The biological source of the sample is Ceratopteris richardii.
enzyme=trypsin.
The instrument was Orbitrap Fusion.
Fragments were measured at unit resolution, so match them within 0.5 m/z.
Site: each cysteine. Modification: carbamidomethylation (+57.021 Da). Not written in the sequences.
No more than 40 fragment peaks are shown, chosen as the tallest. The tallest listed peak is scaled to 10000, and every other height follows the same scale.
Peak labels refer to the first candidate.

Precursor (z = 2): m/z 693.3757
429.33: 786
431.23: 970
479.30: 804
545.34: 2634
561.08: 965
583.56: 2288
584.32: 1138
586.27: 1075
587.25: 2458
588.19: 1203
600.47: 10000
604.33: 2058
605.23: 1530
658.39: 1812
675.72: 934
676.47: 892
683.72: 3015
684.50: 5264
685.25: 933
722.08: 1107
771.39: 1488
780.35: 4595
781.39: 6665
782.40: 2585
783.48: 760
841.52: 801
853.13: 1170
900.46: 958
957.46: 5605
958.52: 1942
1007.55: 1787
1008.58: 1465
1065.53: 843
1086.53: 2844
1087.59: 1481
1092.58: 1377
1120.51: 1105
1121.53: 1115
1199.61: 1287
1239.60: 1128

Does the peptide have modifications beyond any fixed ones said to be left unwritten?
No, none to report.

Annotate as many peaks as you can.
b4	429.33
y3	431.23
y8²⁺	479.30
y4	545.34
a6	587.25
y10²⁺	600.47
y5	658.39
prec-H2O²⁺	684.50
y6	771.39
b8	841.52
y7	900.46
y8	957.46
y8 13C	958.52
y9	1086.53
y9 13C	1087.59
b10	1092.58
y10	1199.61
b11	1239.60

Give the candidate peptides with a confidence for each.
SVIEGELLNHFK
Chance of being right: 99%

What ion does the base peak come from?
m/z 600.47 is assigned as y10²⁺, that is, the last 10 residues (IEGELLNHFK), charge 2+.

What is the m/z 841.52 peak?
That peak, m/z 841.52, is b8: the first 8 residues (SVIEGELL), charge 1+.

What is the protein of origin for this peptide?
Bet v I/Major latex protein domain-containing protein (KP509_01G126000, A0A8T2VKQ7), residues 84 to 95.